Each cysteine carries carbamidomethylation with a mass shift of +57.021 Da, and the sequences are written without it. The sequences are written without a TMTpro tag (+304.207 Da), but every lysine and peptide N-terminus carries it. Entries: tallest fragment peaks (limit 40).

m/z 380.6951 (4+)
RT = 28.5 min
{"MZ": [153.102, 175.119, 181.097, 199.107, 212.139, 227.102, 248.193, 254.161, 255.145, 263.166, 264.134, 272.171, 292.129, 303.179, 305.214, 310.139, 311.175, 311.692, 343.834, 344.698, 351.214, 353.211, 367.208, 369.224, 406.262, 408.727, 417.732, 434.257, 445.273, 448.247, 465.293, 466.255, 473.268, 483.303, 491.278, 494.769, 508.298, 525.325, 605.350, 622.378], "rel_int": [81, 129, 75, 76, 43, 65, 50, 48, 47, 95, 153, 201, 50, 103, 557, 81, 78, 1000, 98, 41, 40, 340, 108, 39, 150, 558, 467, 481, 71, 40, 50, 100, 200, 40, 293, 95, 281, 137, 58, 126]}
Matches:
1. EGPET[Phospho]PPRPR (confident)
Modifications: phosphorylation on T5 | Theoretical neutral mass: 1518.7516 Da | Precursor error: -0.2 ppm | Explained intensity: 77% | Bond coverage: 6 of 9 | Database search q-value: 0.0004 | Protein match: GAS2-like protein 1 (GAS2L1, Q99501) | Location: 330-339 | Organism: Homo sapiens | Measured neutral mass: 1518.751 Da
Labelled peaks: 175.119 = y1 | 272.171 = y2 | 525.325 = y4 | 263.166 = y4++ | 622.378 = y5 | 311.692 = y5++ | 343.834 = y8+++ | 434.257 = b1 | 491.278 = b2 | 254.161 = y2-H2O | 255.145 = y2-NH3 | 508.298 = y4-NH3 | 605.350 = y5-NH3 | 303.179 = y5-NH3++ | 353.211 = y6-H3PO4++ | 417.732 = y7-H3PO4++ | 466.255 = y8-H3PO4++ | 494.769 = y9-H3PO4++ | 473.268 = b2-H2O | 406.262 = a1 | 199.107 = PE-CO internal | 227.102 = PE internal | 351.214 = PPR internal | 305.214 = cleaved tag

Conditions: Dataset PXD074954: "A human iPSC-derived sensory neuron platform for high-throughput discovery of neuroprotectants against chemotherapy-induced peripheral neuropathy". The sample originates from Homo sapiens. Experimental condition: run type: fraction series; extract: Fe-NTA phosphopeptide enrichment; fraction: 17. The proteins underwent trypsin digestion. For these measurements the instrument was Orbitrap Ascend and fragmentation was done by HCD.